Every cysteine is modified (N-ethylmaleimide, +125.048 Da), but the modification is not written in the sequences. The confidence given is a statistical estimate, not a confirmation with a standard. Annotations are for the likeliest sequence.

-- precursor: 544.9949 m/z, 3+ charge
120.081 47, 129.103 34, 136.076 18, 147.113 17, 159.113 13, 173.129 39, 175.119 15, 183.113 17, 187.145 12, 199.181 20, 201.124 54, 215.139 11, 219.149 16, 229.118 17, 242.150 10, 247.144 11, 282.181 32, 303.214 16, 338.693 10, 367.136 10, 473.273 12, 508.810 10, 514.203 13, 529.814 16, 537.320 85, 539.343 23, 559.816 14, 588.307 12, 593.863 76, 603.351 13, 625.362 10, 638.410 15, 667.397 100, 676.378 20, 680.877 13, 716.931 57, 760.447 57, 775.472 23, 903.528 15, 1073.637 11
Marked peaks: 667.397 (y11(2+)), 537.320 (y9(2+)), 593.863 (y10(2+)), 716.931 (y12(2+)), 760.447 (y13(2+)), 201.124 (b2), 120.081 (F immonium), 173.129 (a2), 129.103 (y1-H2O), 282.181 (b3-H2O), 775.472 (y6), 539.343 (y4), 147.113 (y1), 183.113 (b2-H2O), 219.149 (internal-VF-CO), 303.214 (y2), 638.410 (y5), 903.528 (y7), 247.144 (internal-VF), 1073.637 (y9), 242.150 (internal-LQ), 508.810 (y8(2+))
Putative peptide: LSVFLGLQHVHVRK [99%]
Mods: none; Molecular formula: C76H125N23O17; Precursor mass error: +0.3 ppm; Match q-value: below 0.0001; Protein's organism: Drosophila melanogaster; Precursor neutral mass: 1631.963 Da; Order not fixed by the main ion series: H11-V12

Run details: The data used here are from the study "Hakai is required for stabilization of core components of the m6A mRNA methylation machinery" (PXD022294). The sample originates from Drosophila melanogaster. Conditions of this sample: strain: S2R+; material: cells; genotype: control knockdown (lacZ dsRNA). enzyme=trypsin. Data were collected with HCD fragmentation on Q Exactive Plus.